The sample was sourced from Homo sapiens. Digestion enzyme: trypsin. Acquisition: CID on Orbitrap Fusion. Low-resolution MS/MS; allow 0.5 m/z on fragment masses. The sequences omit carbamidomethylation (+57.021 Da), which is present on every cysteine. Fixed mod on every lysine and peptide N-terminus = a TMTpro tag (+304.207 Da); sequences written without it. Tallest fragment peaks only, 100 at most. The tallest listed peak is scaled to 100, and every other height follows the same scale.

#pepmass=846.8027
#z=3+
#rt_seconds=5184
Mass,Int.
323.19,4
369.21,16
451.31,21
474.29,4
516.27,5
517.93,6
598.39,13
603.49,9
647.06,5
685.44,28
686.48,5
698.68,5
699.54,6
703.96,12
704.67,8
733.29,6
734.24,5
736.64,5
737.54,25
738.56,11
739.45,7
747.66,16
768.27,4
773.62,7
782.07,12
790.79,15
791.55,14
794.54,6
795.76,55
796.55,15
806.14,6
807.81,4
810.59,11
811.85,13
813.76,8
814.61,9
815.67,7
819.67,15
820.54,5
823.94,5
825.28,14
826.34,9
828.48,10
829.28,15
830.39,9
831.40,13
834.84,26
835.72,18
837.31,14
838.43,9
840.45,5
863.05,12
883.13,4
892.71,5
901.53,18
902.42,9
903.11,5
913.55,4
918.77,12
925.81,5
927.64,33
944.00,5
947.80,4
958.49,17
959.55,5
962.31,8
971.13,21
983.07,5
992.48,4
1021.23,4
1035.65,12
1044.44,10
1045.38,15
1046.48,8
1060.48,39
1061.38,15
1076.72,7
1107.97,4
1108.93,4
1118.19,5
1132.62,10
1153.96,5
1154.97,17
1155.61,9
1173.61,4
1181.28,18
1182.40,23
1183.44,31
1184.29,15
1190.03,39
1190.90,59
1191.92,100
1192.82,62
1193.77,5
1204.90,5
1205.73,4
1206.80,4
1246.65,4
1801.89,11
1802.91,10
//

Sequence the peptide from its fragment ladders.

At charge 3+, a precursor m/z of 846.8027 gives a neutral mass of 2537.386 Da.

y ladder (C-terminus first), start = water + proton (19.018):
y1 451.31: +432.29 = K(+304.21)
y2 598.39: +147.08 = F
y3 685.44: +87.05 = S
y4 814.61: +129.17 = E
y5 901.53: +86.92 = S
y6 958.49: +56.96 = G
y8 1132.62: +174.13 = perhaps S + S
y9 1246.65: +114.03 = N
y? 1801.89: +555.24 = an unresolved gap
Remainder from the last y ion to MH+: 736.50 = K(+304.21) with the terminal +304.21

b series, N-terminal end first, starting from the mass of a proton (1.007):
b1 737.54: +736.53 = K(+304.21) with the terminal +304.21
b3 947.80: +210.26 = tentatively L/I + P, order unknown

Joining the ladders at b 947.80 and y 1246.65: 344.95 = an unresolved gap

What the steps support is K[210.26 Da][344.95 Da]N[174.13 Da]GSESFK; they leave the rest open.

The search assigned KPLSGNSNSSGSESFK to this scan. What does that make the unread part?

210.26 = PL (calculated 210.137)
344.95 = SGNS (calculated 345.128)
174.13 = SS (calculated 174.064)
The peptide's calculated mass is 2537.391 Da.

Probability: 99%
Ions assigned:
m/z 451.31: y1
m/z 598.39: y2
m/z 685.44: y3
m/z 814.61: y4
m/z 901.53: y5
m/z 958.49: y6
m/z 1132.62: y8
m/z 1246.65: y9
m/z 1801.89: y15
m/z 737.54: b1
m/z 369.21: b1^2
m/z 947.80: b3
m/z 474.29: b3^2
m/z 517.93: b4^2
m/z 603.49: b6^2
m/z 647.06: b7^2
m/z 703.96: b8^2
m/z 747.66: b9^2
m/z 790.79: b10^2
m/z 819.67: b11^2
m/z 863.05: b12^2
m/z 927.64: b13^2
m/z 971.13: b14^2
m/z 1044.44: b15^2
m/z 782.07: b10-18^2
m/z 810.59: b11-18^2
m/z 1035.65: b15-18^2
m/z 686.48: y3+i
m/z 738.56: b1+i
m/z 902.42: y5+i
m/z 959.55: y6+i
m/z 1802.91: y15+i